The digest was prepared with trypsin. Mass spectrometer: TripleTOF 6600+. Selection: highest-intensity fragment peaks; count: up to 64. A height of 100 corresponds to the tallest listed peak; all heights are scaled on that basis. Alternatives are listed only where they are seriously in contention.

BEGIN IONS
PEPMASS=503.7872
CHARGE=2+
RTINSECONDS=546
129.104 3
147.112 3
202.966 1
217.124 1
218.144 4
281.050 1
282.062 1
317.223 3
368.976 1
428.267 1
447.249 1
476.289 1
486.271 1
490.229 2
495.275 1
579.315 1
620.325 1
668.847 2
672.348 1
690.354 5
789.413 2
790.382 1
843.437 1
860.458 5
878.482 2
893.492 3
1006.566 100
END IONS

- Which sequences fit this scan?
  1. IASRFDVAK | 99%

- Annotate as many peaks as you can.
  147.112 y1 | 317.223 y3 | 428.267 b4 | 447.249 y8^2 | 495.275 precursor-NH3^2 | 579.315 y5 | 672.348 b6-H2O | 690.354 b6 | 789.413 b7 | 843.437 b8-NH3 | 860.458 b8 | 893.492 y8 | 1006.566 precursor

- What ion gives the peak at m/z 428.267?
  The annotation at m/z 428.267 is b4, which stands for the first 4 residues (IASR), charge 1+.